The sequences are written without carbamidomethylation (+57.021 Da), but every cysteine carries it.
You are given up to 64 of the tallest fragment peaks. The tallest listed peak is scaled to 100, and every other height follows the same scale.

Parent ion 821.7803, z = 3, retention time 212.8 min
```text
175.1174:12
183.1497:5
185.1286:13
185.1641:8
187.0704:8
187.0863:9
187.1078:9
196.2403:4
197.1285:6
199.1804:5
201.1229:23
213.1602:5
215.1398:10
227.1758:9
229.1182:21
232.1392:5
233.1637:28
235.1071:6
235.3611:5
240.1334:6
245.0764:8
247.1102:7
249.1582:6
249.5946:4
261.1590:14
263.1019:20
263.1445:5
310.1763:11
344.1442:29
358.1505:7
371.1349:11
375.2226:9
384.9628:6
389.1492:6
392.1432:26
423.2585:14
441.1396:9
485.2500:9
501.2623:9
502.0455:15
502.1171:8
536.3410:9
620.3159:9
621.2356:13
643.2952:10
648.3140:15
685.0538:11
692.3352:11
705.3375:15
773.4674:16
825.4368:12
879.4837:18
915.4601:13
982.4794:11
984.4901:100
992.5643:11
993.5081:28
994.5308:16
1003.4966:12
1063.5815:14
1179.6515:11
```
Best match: ALYHYGPISVAIDALDDLILYK [90%]
PTMs: none; Theoretical neutral mass: 2462.3097 Da; Mass error: +3.8 ppm; Intensity explained: 35%; Backbone bonds with an ion: 10 of 21; Order not shown by the fragments: A1-L2, Y3-H4, P7-I8, S9-A14, D16-L18, Y21-K22
Ion assignments: b2 (185.1286), y2 (310.1763), int. LDD (344.1442), int. HYG (358.1505), y3 (423.2585), b4 (485.2500), y4 (536.3410), a5 (620.3159), b5 (648.3140), b6 (705.3375), y7 (879.4837), b8 (915.4601), b9-H2O (984.4901), y8 (992.5643)

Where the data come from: The sample under study is from Schistosoma mansoni. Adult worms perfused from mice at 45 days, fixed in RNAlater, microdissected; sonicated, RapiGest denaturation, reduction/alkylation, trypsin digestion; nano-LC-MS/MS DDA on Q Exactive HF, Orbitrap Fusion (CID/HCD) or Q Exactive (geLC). Peptides were produced with trypsin as the protease.